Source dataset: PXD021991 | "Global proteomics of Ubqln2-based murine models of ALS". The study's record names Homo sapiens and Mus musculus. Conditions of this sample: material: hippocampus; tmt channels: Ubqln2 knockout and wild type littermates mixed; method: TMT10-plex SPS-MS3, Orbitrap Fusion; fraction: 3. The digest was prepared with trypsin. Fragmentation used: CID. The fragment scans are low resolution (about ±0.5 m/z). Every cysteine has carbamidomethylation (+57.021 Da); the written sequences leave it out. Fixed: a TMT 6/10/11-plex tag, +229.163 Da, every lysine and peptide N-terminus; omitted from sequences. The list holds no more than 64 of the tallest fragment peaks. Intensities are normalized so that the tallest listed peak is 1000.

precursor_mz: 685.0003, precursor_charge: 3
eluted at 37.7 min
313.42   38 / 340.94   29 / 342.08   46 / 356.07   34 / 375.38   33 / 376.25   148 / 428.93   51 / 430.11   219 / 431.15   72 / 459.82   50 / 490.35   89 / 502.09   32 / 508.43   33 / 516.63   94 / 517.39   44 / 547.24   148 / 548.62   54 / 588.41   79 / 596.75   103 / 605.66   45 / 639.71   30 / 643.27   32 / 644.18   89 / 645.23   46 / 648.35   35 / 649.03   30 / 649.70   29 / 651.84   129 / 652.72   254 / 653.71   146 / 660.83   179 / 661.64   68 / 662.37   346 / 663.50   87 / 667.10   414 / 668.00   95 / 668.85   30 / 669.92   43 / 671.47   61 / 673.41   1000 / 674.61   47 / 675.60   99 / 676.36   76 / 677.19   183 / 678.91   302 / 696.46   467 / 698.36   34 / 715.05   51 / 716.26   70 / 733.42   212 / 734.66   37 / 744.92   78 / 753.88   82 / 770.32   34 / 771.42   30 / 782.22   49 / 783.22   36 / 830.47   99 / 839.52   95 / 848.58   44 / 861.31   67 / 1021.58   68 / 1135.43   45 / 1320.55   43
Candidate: SISCPSCNGQADGNK (confident)
Mass error: +1.0 ppm
Intensity explained: 47%
Backbone bonds with an ion: 9 of 14
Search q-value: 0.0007
Observed mass: 2051.979 Da
Order not shown by the fragments: S1-I2, S3-C4, P5-C7, G9-Q10
Fragment assignments: y1 at 376.25; b2 at 430.11; b2 13C at 431.15; y7 2+ at 459.82; y2 at 490.35; y8 2+ at 516.63; y3 at 547.24; y9 2+ or b9 2+ at 596.75; b10-H2O 2+ at 651.84; b10 2+ at 660.83; y4 at 662.37; y4 13C at 663.50; b4 at 677.19; parent-H2O 3+ at 678.91; b11 2+ at 696.46; y5 at 733.42; b12 2+ at 753.88; b14-H2O 2+ at 830.47; b14 2+ at 839.52; b7 at 1021.58; b8 at 1135.43; b10 at 1320.55